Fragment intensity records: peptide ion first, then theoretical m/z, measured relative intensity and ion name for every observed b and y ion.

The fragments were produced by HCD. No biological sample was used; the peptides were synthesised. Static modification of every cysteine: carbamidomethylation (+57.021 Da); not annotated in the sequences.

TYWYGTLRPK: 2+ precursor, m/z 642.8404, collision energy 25
- 510.785 -> I=100 (y_8(2+))
- 671.420 -> I=98 (y_6)
- 834.483 -> I=91 (y_7)
- 1020.562 -> I=80 (y_8)
- 265.118 -> I=51 (b_2)
- 451.198 -> I=41 (b_3)
- 244.166 -> I=25 (y_2)
- 1041.515 -> I=20 (b_8)
- 147.113 -> I=19 (y_1)
- 400.267 -> I=12 (y_3)
- 592.317 -> I=11 (y_9(2+))
- 513.351 -> I=10 (y_4)
- 614.398 -> I=10 (y_5)
- 614.261 -> I=4 (b_4)

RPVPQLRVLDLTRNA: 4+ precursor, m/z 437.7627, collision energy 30
- 587.856 -> I=100 (b_10(2+))
- 461.247 -> I=57 (y_4)
- 353.230 -> I=46 (b_3)
- 254.161 -> I=26 (b_2)
- 585.851 -> I=23 (y_10(2+))
- 473.801 -> I=16 (b_8(2+))
- 574.331 -> I=16 (y_5)
- 649.881 -> I=15 (y_11(2+))
- 360.199 -> I=14 (y_3)
- 424.267 -> I=13 (b_7(2+))
- 698.407 -> I=12 (y_12(2+))
- 530.343 -> I=11 (b_9(2+))
- 465.940 -> I=10 (y_12(3+))
- 644.398 -> I=5 (b_11(2+))

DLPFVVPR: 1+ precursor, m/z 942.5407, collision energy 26
- 827.514 -> I=100 (y_7)
- 572.308 -> I=9 (b_5)
- 671.376 -> I=8 (b_6)
- 272.172 -> I=7 (y_2)
- 714.430 -> I=6 (y_6)
- 473.239 -> I=3 (b_4)
- 371.240 -> I=2 (y_3)
- 470.309 -> I=1 (y_4)

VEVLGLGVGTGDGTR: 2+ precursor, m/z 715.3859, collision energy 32
- 819.396 -> I=100 (y_9)
- 989.501 -> I=98 (y_11)
- 229.118 -> I=96 (b_2)
- 663.306 -> I=51 (y_7)
- 328.187 -> I=44 (b_3)
- 1102.585 -> I=37 (y_12)
- 333.188 -> I=35 (y_3)
- 932.480 -> I=24 (y_10)
- 762.374 -> I=20 (y_8)
- 1201.654 -> I=16 (y_13)
- 498.292 -> I=10 (b_5)
- 606.284 -> I=6 (y_6)
- 175.119 -> I=5 (y_1)
- 505.237 -> I=5 (y_5)
- 668.398 -> I=5 (b_7)
- 441.271 -> I=3 (b_4)
- 448.215 -> I=2 (y_4)
- 495.254 -> I=2 (y_11(2+))
- 551.796 -> I=2 (y_12(2+))
- 611.376 -> I=2 (b_6)
- 1330.696 -> I=2 (y_14)

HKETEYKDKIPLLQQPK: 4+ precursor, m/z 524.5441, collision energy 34
- 613.367 -> I=100 (y_5)
- 412.255 -> I=84 (y_7(2+))
- 244.166 -> I=73 (y_2)
- 823.504 -> I=60 (y_7)
- 636.833 -> I=50 (b_10(2+))
- 726.451 -> I=38 (y_6)
- 500.283 -> I=37 (y_4)
- 457.242 -> I=34 (b_11(3+))
- 424.891 -> I=33 (b_10(3+))
- 266.161 -> I=28 (b_2)
- 147.113 -> I=21 (y_1)
- 494.937 -> I=21 (b_12(3+))
- 625.294 -> I=21 (b_5)
- 372.224 -> I=15 (y_3)
- 516.243 -> I=12 (b_8(2+))
- 788.357 -> I=11 (b_6)
- 387.196 -> I=8 (b_9(3+))
- 395.204 -> I=8 (b_3)
- 490.961 -> I=8 (y_12(3+))
- 654.406 -> I=7 (y_11(2+))
- 741.901 -> I=7 (b_12(2+))
- 394.682 -> I=6 (b_6(2+))
- 458.730 -> I=6 (b_7(2+))
- 496.251 -> I=6 (b_4)
- 532.631 -> I=5 (b_13(3+))
- 798.443 -> I=5 (b_13(2+))
- 307.187 -> I=4 (y_5(2+))
- 313.151 -> I=4 (b_5(2+))
- 575.317 -> I=4 (b_14(3+))
- 735.938 -> I=4 (y_12(2+))
- 916.452 -> I=4 (b_7)
- 1031.479 -> I=4 (b_8)
- 468.797 -> I=3 (y_8(2+))
- 590.358 -> I=3 (y_10(2+))
- 862.473 -> I=3 (b_14(2+))
- 248.629 -> I=2 (b_4(2+))
- 653.370 -> I=2 (y_16(3+))

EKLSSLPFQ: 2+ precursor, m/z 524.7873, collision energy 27
- 391.198 -> I=100 (y_3)
- 147.076 -> I=82 (y_1)
- 658.377 -> I=29 (b_6)
- 294.145 -> I=23 (y_2)
- 902.498 -> I=22 (b_8)
- 504.282 -> I=10 (y_4)
- 371.229 -> I=8 (b_3)
- 458.261 -> I=5 (b_4)
- 545.293 -> I=5 (b_5)
- 755.430 -> I=5 (b_7)
- 258.145 -> I=4 (b_2)
- 791.430 -> I=4 (y_7)
- 378.219 -> I=3 (b_7(2+))
- 678.346 -> I=2 (y_6)

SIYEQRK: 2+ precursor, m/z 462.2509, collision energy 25
- 723.378 -> I=100 (y_5)
- 362.193 -> I=65 (y_5(2+))
- 201.123 -> I=21 (b_2)
- 560.315 -> I=20 (y_4)
- 431.272 -> I=13 (y_3)
- 418.735 -> I=9 (y_6(2+))
- 364.187 -> I=3 (b_3)
- 147.113 -> I=2 (y_1)
- 303.214 -> I=2 (y_2)
- 777.389 -> I=2 (b_6)
- 493.229 -> I=1 (b_4)

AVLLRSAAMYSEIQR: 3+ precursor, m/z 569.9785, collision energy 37
- 769.411 -> I=100 (y_13(2+))
- 632.336 -> I=89 (y_5)
- 782.488 -> I=60 (b_8)
- 795.400 -> I=50 (y_6)
- 913.529 -> I=46 (b_9)
- 416.262 -> I=36 (y_3)
- 712.869 -> I=28 (y_12(2+))
- 545.304 -> I=26 (y_4)
- 175.119 -> I=25 (y_1)
- 171.113 -> I=21 (b_2)
- 711.451 -> I=13 (b_7)
- 926.440 -> I=12 (y_7)
- 303.178 -> I=10 (y_2)
- 997.477 -> I=9 (y_8)
- 656.327 -> I=7 (y_11(2+))
- 818.946 -> I=7 (y_14(2+))
- 284.197 -> I=6 (b_3)
- 1155.546 -> I=5 (y_10)
- 553.382 -> I=2 (b_5)
- 640.414 -> I=2 (b_6)
- 1076.592 -> I=2 (b_10)